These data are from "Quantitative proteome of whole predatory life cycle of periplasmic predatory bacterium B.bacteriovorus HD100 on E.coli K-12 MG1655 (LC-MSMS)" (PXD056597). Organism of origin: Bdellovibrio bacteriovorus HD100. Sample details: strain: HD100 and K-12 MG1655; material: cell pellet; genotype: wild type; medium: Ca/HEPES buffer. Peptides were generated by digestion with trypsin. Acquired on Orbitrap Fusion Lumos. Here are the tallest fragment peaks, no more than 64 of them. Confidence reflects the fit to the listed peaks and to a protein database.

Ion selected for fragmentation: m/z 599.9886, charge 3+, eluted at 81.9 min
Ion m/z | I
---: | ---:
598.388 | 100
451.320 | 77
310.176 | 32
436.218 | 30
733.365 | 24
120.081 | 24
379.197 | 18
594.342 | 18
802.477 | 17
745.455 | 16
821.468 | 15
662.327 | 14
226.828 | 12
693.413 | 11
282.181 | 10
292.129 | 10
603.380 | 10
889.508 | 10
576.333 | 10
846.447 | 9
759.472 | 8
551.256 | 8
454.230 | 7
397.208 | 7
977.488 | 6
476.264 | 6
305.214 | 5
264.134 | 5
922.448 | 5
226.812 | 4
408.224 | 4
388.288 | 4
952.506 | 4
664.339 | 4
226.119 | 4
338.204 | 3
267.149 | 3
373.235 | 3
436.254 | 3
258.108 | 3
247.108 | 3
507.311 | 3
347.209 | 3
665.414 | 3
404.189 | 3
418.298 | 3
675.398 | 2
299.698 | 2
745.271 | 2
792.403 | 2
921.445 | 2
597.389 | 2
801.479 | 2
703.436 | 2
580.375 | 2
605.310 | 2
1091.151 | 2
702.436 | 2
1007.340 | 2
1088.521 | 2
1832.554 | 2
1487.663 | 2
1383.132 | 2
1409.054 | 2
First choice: [TMTpro]-TTSVQMIAGELGMR, high
Formula: C69[13C]7H133N19[15N]2O24S2
Calculated mass: 1796.9449 Da
Protein's organism: Bdellovibrio bacteriovorus
Precursor neutral mass: 1796.944 Da
Order not fixed by the main ion series: T1-T2, L11-R14
Identified fragments: 258.11 is internal-AGE | 305.21 is whole tag | 476.26 is y4 | 507.31 is b2 | 576.33 is b3-H2O | 594.34 is b3 | 605.31 is y5 | 662.33 is y6 | 665.41 is a4 | 675.40 is b4-H2O | 693.41 is b4 | 733.37 is y7 | 821.47 is b5 | 846.45 is y8 | 952.51 is b6 | 977.49 is y9 | 1088.52 is y10-NH3